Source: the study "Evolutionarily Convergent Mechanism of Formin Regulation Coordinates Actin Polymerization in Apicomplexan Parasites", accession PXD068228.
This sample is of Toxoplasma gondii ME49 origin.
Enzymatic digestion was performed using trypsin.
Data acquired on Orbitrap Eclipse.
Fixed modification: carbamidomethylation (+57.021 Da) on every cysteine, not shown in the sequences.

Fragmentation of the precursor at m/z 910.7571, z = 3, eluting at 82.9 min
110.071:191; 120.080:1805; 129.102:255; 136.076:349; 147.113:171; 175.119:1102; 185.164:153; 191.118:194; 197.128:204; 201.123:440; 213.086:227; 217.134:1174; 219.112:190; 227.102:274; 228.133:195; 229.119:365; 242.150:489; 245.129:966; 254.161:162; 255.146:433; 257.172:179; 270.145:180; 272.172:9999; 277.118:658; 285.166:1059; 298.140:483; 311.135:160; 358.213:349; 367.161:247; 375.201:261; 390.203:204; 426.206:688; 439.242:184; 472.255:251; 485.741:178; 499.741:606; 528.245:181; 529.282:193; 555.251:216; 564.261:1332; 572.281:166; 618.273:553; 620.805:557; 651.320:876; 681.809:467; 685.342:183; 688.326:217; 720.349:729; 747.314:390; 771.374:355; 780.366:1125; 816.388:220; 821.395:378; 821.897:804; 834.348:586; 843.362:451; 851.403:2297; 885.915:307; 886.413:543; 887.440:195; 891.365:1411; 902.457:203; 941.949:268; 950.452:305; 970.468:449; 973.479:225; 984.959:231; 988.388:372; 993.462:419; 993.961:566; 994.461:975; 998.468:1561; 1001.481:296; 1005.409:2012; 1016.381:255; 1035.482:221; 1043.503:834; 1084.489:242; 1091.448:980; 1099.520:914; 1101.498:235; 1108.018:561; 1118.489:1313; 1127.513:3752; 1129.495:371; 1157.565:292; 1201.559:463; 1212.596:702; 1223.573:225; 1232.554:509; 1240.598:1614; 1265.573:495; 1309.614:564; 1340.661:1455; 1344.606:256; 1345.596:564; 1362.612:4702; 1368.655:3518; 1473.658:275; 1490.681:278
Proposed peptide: RQPGPDEAFELQPFLNGSEACDPR 99%
Elemental formula: C117H176N34O40S; Precursor mass error: -0.3 ppm; Intensity explained: 76%; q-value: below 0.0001; From protein: RNA recognition motif-containing protein (TGME49_304760, S8GDK9); Position in protein: 537-560; Measured neutral mass: 2729.249 Da
Matched peaks: {"y(1)+": 175.119, "y(2)+": 272.172, "y(5)+": 618.273, "y(6)+": 747.314, "y(7)+": 834.348, "y(8)+": 891.365, "y(9)+": 1005.409, "y(10)+": 1118.489, "y(11)+": 1265.573, "y(12)+": 1362.612, "y(12)++": 681.809, "y(13)+": 1490.681, "y(22)++": 1223.573, "b(2)+": 285.166, "b(4)+": 439.242, "b(6)+": 651.320, "b(7)+": 780.366, "b(8)+": 851.403, "b(8)++": 426.206, "b(9)+": 998.468, "b(9)++": 499.741, "b(10)+": 1127.513, "b(10)++": 564.261, "b(11)+": 1240.598, "b(11)++": 620.805, "b(12)+": 1368.655, "y(2)-H2O+": 254.161, "y(2)-NH3+": 255.146, "y(9)-NH3+": 988.388, "y(12)-H2O+": 1344.606, "y(12)-NH3+": 1345.596, "y(13)-NH3+": 1473.658, "b(10)-H2O++": 555.251, "a(2)+": 257.172, "a(10)+": 1099.520, "a(11)+": 1212.596, "a(12)+": 1340.661, "int AF-CO": 191.118, "int PD": 213.086, "int PF-CO": 217.134, "int AF": 219.112, "int LN": 228.133, "int LQ": 242.150, "int PF": 245.129, "int FE": 277.118, "int PFL": 358.213, "int PGPD": 367.161, "int FLN": 375.201, "int FEL": 390.203, "int PFLN": 472.255, "int PFLNG": 529.282, "imm(F)": 120.080}